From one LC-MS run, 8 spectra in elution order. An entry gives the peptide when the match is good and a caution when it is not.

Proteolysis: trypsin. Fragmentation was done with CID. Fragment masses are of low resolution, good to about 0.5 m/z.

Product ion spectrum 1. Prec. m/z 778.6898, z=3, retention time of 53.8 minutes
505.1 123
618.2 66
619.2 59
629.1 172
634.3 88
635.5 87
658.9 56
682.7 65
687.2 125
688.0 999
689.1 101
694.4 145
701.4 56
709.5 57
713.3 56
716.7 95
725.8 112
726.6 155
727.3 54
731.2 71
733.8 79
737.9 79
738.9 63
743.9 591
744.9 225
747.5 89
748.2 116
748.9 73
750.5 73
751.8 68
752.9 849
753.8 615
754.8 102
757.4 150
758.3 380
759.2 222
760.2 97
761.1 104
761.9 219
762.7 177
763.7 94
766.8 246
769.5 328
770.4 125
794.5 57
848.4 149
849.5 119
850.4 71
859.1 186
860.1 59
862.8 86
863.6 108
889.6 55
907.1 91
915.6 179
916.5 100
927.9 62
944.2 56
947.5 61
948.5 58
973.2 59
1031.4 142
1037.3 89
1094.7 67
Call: [+57.0215]-VHSPSGALEEC[+57.0215]YVTEIDQDK 0.45; alternatively VHSPSGALEE[+57.0215]C[+57.0215]YVTEIDQDK 0.10; alternatively VHSPSGALE[+57.0215]EC[+57.0215]YVTEIDQDK 0.10; alternatively VH[+57.0215]SPSGALEEC[+57.0215]YVTEIDQDK 0.05
Positional isomers that this scan does not fully resolve.
Marked peaks for the first candidate: 505.1 y(4)+; 618.2 y(5)+; 694.4 b(12)++; 743.9 b(13)++; 747.5 y(6)+; 794.5 b(14)++; 848.4 y(7)+; 859.1 b(15)++; 915.6 b(16)++; 947.5 y(8)+; 973.2 b(17)++; 1037.3 b(18)++; 1094.7 b(19)++

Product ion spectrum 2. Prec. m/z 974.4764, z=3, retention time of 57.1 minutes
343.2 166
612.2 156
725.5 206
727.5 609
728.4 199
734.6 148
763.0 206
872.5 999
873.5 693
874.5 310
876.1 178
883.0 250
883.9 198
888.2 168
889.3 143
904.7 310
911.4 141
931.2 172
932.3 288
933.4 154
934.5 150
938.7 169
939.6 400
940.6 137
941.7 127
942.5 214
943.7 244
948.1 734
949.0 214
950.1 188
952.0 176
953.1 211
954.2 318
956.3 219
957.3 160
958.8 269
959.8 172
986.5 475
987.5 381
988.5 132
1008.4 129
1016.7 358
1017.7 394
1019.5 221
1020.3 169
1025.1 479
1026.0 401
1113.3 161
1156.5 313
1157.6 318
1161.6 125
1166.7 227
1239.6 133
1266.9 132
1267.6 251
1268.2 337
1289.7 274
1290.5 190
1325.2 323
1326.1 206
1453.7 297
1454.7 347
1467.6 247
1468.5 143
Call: AGGSN[+0.9840]GGSGNKPQGPEAPAEGLNPYGLVAPR picked at isotope +1 0.90
Marked peaks: 343.2 y(3)+; 612.2 y(6)+; 725.5 b(17)-H2O++; 727.5 y(14)++; 734.6 b(17)++; 763.0 y(15)++; 872.5 y(8)+; 873.5 y(8)+ M+1; 876.1 y(17)++; 883.0 b(20)++; 888.2 b(11)+; 904.7 y(18)++; 911.4 b(21)++; 986.5 y(9)+; 987.5 y(9)+ M+1; 1016.7 y(20)++; 1025.1 b(23)++; 1113.3 b(13)+; 1156.5 y(11)+; 1166.7 y(23)++; 1267.6 b(15)+; 1289.7 b(28)++; 1453.7 y(14)+; 1467.6 b(17)+; 1468.5 b(17)+ M+1

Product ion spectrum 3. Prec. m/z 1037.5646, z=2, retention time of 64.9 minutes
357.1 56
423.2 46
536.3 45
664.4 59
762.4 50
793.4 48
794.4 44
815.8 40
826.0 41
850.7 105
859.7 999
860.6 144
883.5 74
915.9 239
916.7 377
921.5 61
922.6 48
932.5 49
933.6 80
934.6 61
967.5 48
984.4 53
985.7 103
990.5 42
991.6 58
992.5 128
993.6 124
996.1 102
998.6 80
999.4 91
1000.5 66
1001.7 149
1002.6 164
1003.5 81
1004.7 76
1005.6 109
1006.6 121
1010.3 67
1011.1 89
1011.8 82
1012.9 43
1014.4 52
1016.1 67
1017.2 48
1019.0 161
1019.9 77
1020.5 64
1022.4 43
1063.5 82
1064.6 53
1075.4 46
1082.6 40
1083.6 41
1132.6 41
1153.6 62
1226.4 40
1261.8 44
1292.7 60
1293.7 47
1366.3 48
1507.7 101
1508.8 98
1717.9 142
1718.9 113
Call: [+57.0215]-SVLPISQTQAAQEGALLYK 0.70
Marked peaks: 357.1 b(3)+; 423.2 y(3)+; 536.3 y(4)+; 664.4 y(6)+; 793.4 y(7)+; 859.7 y(16)++; 883.5 b(8)+; 915.9 y(17)++; 921.5 y(8)+; 992.5 y(9)+; 1063.5 y(10)+; 1082.6 b(10)+; 1153.6 b(11)+; 1292.7 y(12)+; 1293.7 y(12)+ M+1; 1507.7 y(14)+; 1508.8 y(14)+ M+1; 1717.9 y(16)+; 1718.9 y(16)+ M+1

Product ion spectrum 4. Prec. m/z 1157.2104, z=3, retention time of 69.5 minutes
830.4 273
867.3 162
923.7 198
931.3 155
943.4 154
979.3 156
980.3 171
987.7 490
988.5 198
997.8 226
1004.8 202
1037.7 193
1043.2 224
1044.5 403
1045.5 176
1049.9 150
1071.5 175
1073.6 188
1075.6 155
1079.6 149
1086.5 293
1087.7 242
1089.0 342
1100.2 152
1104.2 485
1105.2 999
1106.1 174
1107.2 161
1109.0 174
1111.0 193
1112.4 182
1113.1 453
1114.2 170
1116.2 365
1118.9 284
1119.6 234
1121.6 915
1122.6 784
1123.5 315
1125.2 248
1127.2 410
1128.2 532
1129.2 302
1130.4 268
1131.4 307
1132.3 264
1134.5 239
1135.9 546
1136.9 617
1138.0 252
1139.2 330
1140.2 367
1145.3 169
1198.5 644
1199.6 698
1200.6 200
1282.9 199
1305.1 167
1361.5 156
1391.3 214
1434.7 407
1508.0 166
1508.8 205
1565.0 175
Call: NPENFSGC[+57.0215]DFAQQIQKENYPSAILQAQAGDK picked at isotope +1 0.50; alternatively NPENFSGC[+57.0215]DFAQQIQKEN[+0.9840]YPSAILQAQAGDK 0.10; alternatively NPENFSGC[+57.0215]DFAQ[+0.9840]QIQKENYPSAILQAQAGDK 0.10; alternatively NPENFSGC[+57.0215]DFAQQ[+0.9840]IQKENYPSAILQAQAGDK 0.10
Marked peaks for the first candidate: 830.4 y(8)+; 867.3 y(16)++; 931.3 y(17)++; 943.4 y(9)+; 987.7 y(18)++; 1135.9 b(19)++; 1198.5 y(12)+; 1361.5 y(13)+; 1508.0 y(27)++; 1565.0 y(28)++

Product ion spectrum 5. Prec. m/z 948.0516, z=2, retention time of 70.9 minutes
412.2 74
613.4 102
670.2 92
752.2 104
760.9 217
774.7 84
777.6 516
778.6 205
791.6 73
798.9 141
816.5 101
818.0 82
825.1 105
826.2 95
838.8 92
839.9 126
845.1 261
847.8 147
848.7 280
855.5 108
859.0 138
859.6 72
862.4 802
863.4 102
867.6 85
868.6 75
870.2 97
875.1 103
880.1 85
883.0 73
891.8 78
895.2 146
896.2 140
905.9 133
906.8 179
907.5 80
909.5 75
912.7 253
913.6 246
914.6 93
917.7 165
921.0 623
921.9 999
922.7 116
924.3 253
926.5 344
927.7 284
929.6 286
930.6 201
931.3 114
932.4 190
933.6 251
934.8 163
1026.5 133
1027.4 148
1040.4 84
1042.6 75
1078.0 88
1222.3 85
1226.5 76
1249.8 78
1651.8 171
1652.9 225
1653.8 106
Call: [+57.0215]-LQILSLRDNDLISLPK 0.35
Marked peaks: 412.2 b(3)+; 613.4 b(10)++; 798.9 y(14)++; 1651.8 b(14)+

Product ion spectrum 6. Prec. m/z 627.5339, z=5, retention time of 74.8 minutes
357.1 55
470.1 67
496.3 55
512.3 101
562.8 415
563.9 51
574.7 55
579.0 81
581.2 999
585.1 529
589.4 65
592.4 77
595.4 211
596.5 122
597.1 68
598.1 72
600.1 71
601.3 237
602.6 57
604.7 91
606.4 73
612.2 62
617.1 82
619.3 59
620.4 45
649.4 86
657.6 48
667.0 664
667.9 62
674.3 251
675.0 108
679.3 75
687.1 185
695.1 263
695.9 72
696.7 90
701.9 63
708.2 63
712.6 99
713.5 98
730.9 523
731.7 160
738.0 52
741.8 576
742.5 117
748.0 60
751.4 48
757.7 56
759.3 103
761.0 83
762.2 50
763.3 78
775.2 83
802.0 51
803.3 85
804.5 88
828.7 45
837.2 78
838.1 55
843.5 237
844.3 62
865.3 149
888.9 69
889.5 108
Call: VADALAN[+0.9840]AAGHLDDLPGALSALSDLHAHKLR 0.55
Marked peaks: 357.1 b(4)+; 562.8 y(16)+++; 595.4 y(10)++; 730.9 y(13)++; 802.0 b(17)++; 803.3 y(23)+++; 843.5 y(16)++; 865.3 y(25)+++

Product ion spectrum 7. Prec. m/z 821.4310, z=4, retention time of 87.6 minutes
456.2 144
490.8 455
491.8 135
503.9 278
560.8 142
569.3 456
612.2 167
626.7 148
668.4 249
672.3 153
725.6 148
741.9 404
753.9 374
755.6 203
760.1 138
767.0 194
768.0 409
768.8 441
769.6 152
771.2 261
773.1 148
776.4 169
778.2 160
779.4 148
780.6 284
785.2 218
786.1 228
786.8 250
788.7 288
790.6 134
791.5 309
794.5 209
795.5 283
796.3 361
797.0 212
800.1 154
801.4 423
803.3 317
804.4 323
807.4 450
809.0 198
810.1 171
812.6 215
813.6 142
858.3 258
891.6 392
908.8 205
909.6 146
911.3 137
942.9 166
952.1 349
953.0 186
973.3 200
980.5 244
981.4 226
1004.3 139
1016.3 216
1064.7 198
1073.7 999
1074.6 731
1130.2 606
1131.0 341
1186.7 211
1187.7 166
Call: IRVENPN[+0.9840]SLLDQSTALLTLWVDREGENAK 0.55; alternatively IRVEN[+0.9840]PNSLLDQSTALLTLWVDREGENAK 0.20
Positional isomers that this scan does not fully resolve.
Marked peaks for the first candidate: 456.2 b(8)++; 569.3 b(10)++; 612.2 b(5)+; 753.9 y(20)+++; 785.2 b(14)++; 791.5 y(21)+++; 803.3 y(7)+; 858.3 y(15)++; 891.6 y(24)+++; 908.8 y(16)++; 911.3 b(8)+; 952.1 y(17)++; 1016.3 y(18)++; 1073.7 y(19)++; 1130.2 y(20)++

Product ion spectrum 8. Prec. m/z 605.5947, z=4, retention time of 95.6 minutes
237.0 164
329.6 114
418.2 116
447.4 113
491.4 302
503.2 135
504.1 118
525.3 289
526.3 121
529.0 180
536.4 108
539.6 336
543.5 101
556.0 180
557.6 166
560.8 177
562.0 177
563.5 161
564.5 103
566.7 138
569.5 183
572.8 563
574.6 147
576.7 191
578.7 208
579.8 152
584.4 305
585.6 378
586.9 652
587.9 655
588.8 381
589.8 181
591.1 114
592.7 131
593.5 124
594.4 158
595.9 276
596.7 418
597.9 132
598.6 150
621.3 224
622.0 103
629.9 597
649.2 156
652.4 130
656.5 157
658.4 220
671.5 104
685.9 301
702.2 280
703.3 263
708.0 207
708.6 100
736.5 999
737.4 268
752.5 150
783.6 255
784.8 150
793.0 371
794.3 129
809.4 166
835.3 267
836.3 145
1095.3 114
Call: VHAELADVLTEAVVD[+57.0215]SILAIRK 0.20; alternatively VHAELADVLTE[+57.0215]AVVDSILAIRK 0.10
Positional isomers that this scan does not fully resolve.
Marked peaks for the first candidate: 237.0 b(2)+; 418.2 b(8)++; 491.4 y(13)+++; 525.3 b(10)++; 536.4 y(9)++; 621.3 b(6)+ or y(11)++; 685.9 y(12)++; 736.5 b(7)+ or y(13)++; 793.0 y(14)++; 835.3 b(8)+; 836.3 b(8)+ M+1